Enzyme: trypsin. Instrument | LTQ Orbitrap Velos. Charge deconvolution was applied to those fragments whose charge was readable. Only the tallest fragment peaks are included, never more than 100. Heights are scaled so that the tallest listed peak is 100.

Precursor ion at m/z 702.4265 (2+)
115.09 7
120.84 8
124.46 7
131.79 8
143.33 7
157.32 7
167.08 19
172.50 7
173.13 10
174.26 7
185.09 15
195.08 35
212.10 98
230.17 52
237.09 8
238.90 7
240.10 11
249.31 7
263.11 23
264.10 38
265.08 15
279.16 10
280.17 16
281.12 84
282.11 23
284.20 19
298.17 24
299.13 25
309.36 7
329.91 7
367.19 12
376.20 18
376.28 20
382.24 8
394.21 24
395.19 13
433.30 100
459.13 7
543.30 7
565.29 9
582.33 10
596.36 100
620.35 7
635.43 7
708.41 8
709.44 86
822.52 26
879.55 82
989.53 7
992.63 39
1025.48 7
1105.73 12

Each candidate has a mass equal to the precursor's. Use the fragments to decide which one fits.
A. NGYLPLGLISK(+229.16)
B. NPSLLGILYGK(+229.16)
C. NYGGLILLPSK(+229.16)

B, i.e. NPSLLGILYGK(+229.16). In terms of matched b and y ions, the counts are 1 for A, 10 for B and 1 for C.

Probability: 0.99
Peak labels:
| m/z | ion |
|---|---|
| 596.36 | y3 |
| 433.30 | y2 |
| 212.10 | b2 |
| 709.44 | y4 |
| 281.12 | b3-H2O |
| 879.55 | y6 |
| 230.17 | intact tag |
| 992.63 | y7 |
| 195.08 | b2-NH3 |
| 822.52 | y5 |
| 299.13 | b3 |
| 394.21 | b4-H2O |
| 298.17 | int PSL |
| 282.11 | b3-NH3 |
| 376.28 | y1 |
| 167.08 | int PS-H2O |
| 284.20 | int LLG |
| 280.17 | int PSL-H2O |
| 185.09 | int PS |
| 395.19 | b4-NH3 |
| 582.33 | b6 |
| 565.29 | b6-NH3 |